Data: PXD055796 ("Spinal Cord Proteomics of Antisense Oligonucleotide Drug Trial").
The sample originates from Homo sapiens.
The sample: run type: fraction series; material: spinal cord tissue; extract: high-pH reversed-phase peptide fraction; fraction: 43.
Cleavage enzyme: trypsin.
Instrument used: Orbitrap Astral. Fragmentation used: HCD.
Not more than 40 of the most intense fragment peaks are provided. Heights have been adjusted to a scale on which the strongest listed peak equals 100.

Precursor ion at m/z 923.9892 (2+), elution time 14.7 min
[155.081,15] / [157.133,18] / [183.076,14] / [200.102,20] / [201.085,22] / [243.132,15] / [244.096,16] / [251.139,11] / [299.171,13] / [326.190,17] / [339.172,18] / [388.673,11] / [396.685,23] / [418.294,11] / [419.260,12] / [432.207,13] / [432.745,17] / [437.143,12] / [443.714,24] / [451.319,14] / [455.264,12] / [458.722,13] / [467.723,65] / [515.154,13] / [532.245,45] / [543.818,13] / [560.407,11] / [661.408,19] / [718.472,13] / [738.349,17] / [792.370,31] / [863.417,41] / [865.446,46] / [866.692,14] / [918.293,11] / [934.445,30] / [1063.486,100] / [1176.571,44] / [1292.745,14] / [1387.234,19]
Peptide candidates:
* [TMTpro]-NEEDAAELVALAQAV: 0.90
PTMs: a TMTpro tag on the N-terminus
Monoisotopic mass: 1845.9645 Da
Intensity explained: 26%
Bonds covered: 5 of 14
From protein: Ubiquitin-like modifier-activating enzyme 1 (UBA1, P22314)
Fragment matches: b7 at 1063.49; b8 at 1176.57; b4 at 792.37; b6 at 934.45; y3-H2O at 299.17; b1 at 419.26